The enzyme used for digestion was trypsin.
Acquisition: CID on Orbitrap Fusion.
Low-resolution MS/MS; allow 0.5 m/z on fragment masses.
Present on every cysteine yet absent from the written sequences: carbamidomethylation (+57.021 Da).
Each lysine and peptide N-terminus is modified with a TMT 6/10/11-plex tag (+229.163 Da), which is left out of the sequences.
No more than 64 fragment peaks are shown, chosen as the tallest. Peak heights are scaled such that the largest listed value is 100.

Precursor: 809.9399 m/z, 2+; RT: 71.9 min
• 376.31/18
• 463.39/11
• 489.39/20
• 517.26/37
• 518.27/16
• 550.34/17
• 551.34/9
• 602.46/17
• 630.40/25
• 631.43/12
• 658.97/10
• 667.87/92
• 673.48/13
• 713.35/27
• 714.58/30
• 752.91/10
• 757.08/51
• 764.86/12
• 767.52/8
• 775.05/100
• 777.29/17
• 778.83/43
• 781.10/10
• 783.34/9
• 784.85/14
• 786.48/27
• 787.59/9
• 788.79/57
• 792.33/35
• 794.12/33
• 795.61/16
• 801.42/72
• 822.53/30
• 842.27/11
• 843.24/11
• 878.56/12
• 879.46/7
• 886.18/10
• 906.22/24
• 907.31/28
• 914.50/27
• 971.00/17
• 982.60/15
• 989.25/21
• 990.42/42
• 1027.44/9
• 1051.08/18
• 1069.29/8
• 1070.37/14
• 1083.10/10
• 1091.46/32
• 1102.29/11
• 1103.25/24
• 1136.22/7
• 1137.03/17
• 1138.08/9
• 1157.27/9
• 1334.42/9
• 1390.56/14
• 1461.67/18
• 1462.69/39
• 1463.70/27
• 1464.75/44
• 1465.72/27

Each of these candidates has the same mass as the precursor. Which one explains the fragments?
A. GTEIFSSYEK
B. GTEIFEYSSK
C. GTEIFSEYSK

Choice B, GTEIFEYSSK.

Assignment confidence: 0.99
Annotation: y1 (376.31), y2 (463.39), a3 (489.39), b3 (517.26), b3 isotope (518.27), y3 (550.34), a4 (602.46), b4 (630.40), b4 isotope (631.43), y4 (713.35), b5 (777.29), y5 (842.27), y6 (989.25)